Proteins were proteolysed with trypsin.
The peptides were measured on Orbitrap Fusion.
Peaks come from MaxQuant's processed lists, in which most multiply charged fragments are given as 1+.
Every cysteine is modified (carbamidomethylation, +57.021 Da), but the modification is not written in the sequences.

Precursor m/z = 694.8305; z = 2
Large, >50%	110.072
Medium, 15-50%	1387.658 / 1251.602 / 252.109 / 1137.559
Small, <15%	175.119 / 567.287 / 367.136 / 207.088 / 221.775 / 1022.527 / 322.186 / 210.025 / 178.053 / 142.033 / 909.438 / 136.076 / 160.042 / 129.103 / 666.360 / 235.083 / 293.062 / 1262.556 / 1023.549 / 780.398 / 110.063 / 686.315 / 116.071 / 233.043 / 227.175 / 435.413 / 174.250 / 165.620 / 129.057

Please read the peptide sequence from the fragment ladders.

The precursor m/z of 694.8305 at charge 2+ translates to a neutral mass of 1387.646 Da.

With water plus a proton (19.018) as the starting point, the y ladder from the C-terminus reads:
y1 175.119: +156.101 = R
y ion 567.287: +392.168 = a stretch that the mass alone does not identify
y ion 666.360: +99.073 = V
y ion 780.398: +114.038 = N
y ion 909.438: +129.040 = E
y ion 1022.527: +113.089 = L/I
y ion 1137.559: +115.032 = D
y ion 1251.602: +114.043 = N
Whole peptide (MH+) minus the last y ion: 137.05 = H

b series, read from the N-terminus, starting from a proton (1.007):
b2 252.109: +251.102 = a gap (could be H + N, in either order)
b3 367.136: +115.027 = D

These steps get as far as HNDLENV{392.168}R, leaving the gaps open. Read L as L or I.

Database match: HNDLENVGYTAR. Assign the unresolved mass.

Gap 392.168 -> GYTA (392.170)
The whole peptide comes to 1387.648 Da, against 1387.646 measured.

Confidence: 99%
Peak annotations: 110.072 imm H | 136.076 imm Y | 175.119 y(1)+ | 235.083 b(2)-NH3+ | 252.109 b(2)+ | 367.136 b(3)+ | 567.287 y(5)+ | 666.360 y(6)+ | 686.315 p-NH3++ | 780.398 y(7)+ | 909.438 y(8)+ | 1022.527 y(9)+ | 1137.559 y(10)+ | 1251.602 y(11)+